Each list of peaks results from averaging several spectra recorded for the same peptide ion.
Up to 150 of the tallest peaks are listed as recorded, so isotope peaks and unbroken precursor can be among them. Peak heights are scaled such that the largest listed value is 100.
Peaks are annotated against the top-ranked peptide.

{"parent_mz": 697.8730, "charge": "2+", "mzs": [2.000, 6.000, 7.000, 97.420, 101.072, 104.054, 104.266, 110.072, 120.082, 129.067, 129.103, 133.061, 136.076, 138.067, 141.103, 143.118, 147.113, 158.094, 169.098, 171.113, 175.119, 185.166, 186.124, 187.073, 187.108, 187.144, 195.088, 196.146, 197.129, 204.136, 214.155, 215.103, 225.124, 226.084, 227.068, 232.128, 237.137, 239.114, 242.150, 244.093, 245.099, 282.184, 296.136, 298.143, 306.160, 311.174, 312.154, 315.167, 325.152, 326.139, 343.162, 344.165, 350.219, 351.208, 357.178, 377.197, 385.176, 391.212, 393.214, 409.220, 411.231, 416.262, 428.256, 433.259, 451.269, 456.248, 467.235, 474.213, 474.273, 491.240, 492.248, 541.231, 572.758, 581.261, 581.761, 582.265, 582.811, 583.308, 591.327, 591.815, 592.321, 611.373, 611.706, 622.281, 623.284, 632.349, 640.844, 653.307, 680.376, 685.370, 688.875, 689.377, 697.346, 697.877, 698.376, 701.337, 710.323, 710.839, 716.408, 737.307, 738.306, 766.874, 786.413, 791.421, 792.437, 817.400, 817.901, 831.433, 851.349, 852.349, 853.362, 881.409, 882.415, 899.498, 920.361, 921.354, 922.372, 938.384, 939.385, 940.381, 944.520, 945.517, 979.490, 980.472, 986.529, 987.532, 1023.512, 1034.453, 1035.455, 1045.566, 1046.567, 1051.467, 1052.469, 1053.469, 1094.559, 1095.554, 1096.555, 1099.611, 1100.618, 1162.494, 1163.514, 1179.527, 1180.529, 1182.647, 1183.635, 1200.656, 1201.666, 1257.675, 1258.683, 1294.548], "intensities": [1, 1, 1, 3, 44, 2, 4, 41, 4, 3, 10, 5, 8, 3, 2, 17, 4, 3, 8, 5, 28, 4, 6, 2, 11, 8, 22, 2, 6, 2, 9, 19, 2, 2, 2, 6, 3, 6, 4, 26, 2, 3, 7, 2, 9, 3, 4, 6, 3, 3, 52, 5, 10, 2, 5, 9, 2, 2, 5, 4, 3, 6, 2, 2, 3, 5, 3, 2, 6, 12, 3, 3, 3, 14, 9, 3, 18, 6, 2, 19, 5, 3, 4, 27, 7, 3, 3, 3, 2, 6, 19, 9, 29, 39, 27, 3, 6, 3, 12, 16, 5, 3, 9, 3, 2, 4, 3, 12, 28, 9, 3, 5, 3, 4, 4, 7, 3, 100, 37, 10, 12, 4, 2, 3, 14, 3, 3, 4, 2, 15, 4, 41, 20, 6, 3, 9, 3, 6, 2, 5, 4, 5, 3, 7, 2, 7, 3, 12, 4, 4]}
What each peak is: 175.119 y1, 416.262 y3, 685.370 y6, 786.413 y7, 899.498 y8, 986.529 y9, 1099.611 y10, 1200.656 y11, 1257.675 y12, 195.088 b2, 296.136 b3, 409.220 b4, 979.490 b10, 158.094 y1-NH3, 1182.647 y11-H2O, 1183.635 y11-NH3, 391.212 b4-H2O, 591.327 b6-H2O, 688.875 p-H2O²⁺, 697.877 p²⁺, 357.178 internal DLQ, 101.072 immonium Q, 110.072 immonium H, 689.377 p-H2O²⁺ isotope, 698.376 p²⁺ isotope, 987.532 y9 isotope, 1100.618 y10 isotope, 1201.666 y11 isotope, 1258.683 y12 isotope
ID: HGTISLTGPDLQR (confident)
Modifications: none
Chemical formula: C59H99N19O20
Bond coverage: 9 of 12
From protein: DNA base-flipping protein (atl, P0AFP2)
Location: 90-102
Taxon: Escherichia coli

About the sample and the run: Sample: Escherichia coli. The data were collected using HCD fragmentation.